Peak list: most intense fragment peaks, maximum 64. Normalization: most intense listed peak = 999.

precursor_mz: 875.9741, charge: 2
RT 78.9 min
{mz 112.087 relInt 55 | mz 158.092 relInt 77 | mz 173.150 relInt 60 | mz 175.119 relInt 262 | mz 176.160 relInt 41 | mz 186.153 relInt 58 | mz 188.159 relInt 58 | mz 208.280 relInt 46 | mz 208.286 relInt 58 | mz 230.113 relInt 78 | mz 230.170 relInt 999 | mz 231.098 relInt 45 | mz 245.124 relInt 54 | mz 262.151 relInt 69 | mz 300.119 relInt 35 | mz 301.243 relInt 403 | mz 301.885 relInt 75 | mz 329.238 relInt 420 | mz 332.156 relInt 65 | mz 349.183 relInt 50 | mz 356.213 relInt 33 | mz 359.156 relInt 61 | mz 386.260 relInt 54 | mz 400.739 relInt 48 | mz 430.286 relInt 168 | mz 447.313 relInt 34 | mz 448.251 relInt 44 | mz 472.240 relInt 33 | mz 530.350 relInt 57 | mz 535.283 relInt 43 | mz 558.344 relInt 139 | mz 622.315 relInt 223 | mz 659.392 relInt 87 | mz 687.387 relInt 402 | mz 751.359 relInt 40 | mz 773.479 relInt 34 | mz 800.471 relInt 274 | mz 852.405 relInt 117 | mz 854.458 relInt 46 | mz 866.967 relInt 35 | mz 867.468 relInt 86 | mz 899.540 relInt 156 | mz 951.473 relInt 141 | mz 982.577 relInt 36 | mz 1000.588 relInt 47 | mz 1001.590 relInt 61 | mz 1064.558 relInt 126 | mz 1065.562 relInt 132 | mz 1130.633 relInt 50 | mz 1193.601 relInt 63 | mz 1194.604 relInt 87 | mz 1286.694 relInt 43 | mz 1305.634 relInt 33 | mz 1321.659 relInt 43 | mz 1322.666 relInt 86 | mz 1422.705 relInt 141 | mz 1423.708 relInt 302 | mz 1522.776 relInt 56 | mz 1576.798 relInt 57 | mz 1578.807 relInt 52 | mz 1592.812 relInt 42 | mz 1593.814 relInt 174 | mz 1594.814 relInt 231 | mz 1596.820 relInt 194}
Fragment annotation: 175.119 is y1 +R, 262.151 is y2 +S, 349.183 is y3 +S, 448.251 is y4 +V, 535.283 is y5 +S, 622.315 is y6 +S, 751.359 is y7 +E, 852.405 is y8 +T, 951.473 is y9 +V, 1064.558 is y10 +I, 1193.601 is y11 +E, 1321.659 is y12 +Q, 1422.705 is y13 +T, 329.238 is b1 +[+229.1629]-V, 430.286 is b2 +T, 558.344 is b3 +Q, 687.387 is b4 +E, 800.471 is b5 +I, 899.540 is b6 +V, 1000.588 is b7 +T, 158.092 is y1-NH3, 245.124 is y2-NH3, 332.156 is y3-NH3, 982.577 is b7-H2O, 301.243 is a1, 530.350 is a3, 659.392 is a4, 866.967 is prec-H2O++, 230.113 is int(TQ), 231.098 is int(TE), 359.156 is int(TQE), 472.240 is int(TQEI), 112.087 is immonium R-NH3, 230.170 is whole tag, 1065.562 is y10 isotope, 1194.604 is y11 isotope
Assignment: [+229.1629]-VTQEIVTESSVSSR, 99%
Mods: a TMT 6/10/11-plex tag on the N-terminus; Molecular formula: C70[13C]4H128N19[15N]O28; Calculated monoisotopic mass: 1749.9311 Da; Bonds covered: 13 of 13; Precursor neutral mass: 1749.934 Da; Stretches of unproven order: none

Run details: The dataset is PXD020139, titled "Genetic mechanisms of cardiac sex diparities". Source organism: Mus musculus. Conditions of this sample: material: heart; mixed conditions: sexes and strains or genotypes in one TMT set; fraction: 3. Protein cleavage by trypsin. Spectra from Q Exactive HF, fragmentation method HCD.